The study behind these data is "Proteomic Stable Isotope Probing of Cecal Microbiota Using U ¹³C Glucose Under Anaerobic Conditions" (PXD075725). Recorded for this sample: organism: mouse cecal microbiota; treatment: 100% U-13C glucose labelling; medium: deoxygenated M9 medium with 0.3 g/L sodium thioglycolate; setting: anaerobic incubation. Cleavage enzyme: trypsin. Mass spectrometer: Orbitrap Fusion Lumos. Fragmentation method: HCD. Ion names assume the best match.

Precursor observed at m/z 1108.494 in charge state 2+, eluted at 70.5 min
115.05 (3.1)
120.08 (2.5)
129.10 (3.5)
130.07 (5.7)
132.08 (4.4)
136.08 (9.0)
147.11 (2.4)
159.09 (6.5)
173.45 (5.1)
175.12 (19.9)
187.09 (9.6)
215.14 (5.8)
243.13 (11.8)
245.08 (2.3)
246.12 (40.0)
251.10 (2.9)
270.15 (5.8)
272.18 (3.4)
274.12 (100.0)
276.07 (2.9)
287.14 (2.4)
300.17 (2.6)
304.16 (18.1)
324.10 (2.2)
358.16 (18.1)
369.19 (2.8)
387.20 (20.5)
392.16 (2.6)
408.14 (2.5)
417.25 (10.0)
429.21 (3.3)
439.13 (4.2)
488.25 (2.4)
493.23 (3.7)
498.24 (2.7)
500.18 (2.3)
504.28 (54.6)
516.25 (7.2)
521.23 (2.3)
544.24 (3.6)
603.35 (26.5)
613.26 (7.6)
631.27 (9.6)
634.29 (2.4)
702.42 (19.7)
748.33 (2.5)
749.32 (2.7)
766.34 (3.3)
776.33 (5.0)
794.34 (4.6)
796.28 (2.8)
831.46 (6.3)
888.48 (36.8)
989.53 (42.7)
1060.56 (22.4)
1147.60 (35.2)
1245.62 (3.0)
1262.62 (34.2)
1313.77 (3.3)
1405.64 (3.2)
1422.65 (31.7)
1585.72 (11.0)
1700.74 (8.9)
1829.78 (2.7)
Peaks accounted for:
ion	m/z
b2	274.12
y4	504.28
y9	989.53
a2	246.12
y8	888.48
y11	1147.60
y12	1262.62
y13	1422.65
y5	603.35
y10	1060.56
b3	387.20
y1	175.12
y6	702.42
int. LED	358.16
y2	304.16
int. LE	243.13
y14	1585.72
y3	417.25
b5	631.27
immonium Y	136.08
y15	1700.74
b5-H2O	613.26
b4	516.25
immonium W	159.09
y7	831.46
int. LE-CO	215.14
b6-H2O	776.33
b6	794.34
int. DYC(cam)	439.13
int. WLED	544.24
int. WL-CO	272.18
a6	766.34
int. WLE	429.21
y13-NH3	1405.64
int. C(cam)D	276.07
b3-H2O	369.19
b4-H2O	498.24
y16	1829.78
int. WL	300.17
int. EDY	408.14
a4	488.25
y2-NH3	287.14
int. ED	245.08
int. LEDY	521.23
int. YC(cam)	324.10
Proposed sequence: SWLEDYC(cam)DSATGEVVSIER
Conf.: very strong
Elemental formula: C94H142N24O36S | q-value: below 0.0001 | Observed mass: 2214.973 Da | Order not fixed by the main ion series: S1-W2